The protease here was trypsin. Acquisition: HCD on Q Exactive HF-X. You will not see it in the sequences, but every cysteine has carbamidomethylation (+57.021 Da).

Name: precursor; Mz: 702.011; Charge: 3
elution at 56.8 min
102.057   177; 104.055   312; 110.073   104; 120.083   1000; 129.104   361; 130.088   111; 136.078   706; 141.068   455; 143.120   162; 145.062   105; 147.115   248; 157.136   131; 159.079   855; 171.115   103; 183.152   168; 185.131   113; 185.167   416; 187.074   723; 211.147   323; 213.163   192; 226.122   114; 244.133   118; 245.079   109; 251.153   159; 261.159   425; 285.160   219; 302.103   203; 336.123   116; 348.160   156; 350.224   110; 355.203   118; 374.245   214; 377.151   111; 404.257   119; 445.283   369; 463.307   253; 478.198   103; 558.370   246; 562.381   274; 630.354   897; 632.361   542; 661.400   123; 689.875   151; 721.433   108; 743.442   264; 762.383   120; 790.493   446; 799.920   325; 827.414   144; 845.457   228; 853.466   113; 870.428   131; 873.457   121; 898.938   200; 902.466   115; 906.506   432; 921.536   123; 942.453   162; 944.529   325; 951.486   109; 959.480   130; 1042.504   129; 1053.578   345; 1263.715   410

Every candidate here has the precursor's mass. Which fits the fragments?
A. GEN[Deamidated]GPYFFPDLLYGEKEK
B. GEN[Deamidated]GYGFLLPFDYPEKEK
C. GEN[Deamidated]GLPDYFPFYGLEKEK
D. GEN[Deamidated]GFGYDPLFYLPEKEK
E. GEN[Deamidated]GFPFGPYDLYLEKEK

D; GEN[Deamidated]GFGYDPLFYLPEKEK. Ion matches (b and y): 6 for A, 8 for B, 6 for C, 14 for D and 7 for E.

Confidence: 98%
Interpreted peaks: 147.12: y1, 404.26: y3, 630.35: y5, 743.44: y6, 906.51: y7, 1053.58: y8, 1263.72: y10, 632.36: y10++, 689.88: y11++, 799.92: y13++, 873.46: y14++, 959.48: y16++, 187.07: b2, 302.10: b3, 129.10: y1-H2O, 130.09: y1-NH3, 159.08: a2, 183.15: int(PL-CO), 211.15: int(PL), 245.08: int(EN[Deamidated]), 336.12: int(GYD), 355.20: int(PEK), 377.15: int(N[Deamidated]GFG), 102.06: Imm-E, 120.08: Imm-F, 136.08: Imm-Y